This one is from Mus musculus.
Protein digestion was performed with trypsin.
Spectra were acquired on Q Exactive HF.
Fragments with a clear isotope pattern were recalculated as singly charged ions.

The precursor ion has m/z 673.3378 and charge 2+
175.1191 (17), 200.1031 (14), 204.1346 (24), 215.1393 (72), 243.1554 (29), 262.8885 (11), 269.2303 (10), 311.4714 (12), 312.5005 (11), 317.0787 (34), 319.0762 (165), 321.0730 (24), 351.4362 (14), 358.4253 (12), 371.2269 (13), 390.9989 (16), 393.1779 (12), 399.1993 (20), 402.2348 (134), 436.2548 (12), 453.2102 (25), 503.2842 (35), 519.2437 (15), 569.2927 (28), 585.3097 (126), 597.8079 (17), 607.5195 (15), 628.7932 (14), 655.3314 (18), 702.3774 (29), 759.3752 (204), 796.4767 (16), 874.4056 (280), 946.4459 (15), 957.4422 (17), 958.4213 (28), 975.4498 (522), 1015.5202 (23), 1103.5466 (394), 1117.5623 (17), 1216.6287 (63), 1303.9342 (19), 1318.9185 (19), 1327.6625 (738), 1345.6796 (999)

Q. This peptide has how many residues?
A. A total of 12 residues.

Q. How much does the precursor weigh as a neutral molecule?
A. 1344.661 Da, calculated as (m/z − 1.00728) × 2.

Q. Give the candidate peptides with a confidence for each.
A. ELKTDSSPNQAR
Match probability: 99%

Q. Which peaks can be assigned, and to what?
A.
175.1191 → y1
200.1031 → int QA
215.1393 → a2
371.2269 → b3
569.2927 → b5-H2O
585.3097 → y5
759.3752 → y7
874.4056 → y8
957.4422 → y9-H2O
958.4213 → y9-NH3
975.4498 → y9
1103.5466 → y10
1216.6287 → y11
1345.6796 → prec

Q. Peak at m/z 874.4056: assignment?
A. The peak at m/z 874.4056 is y8: the last 8 residues (DSSPNQAR), charge 1+.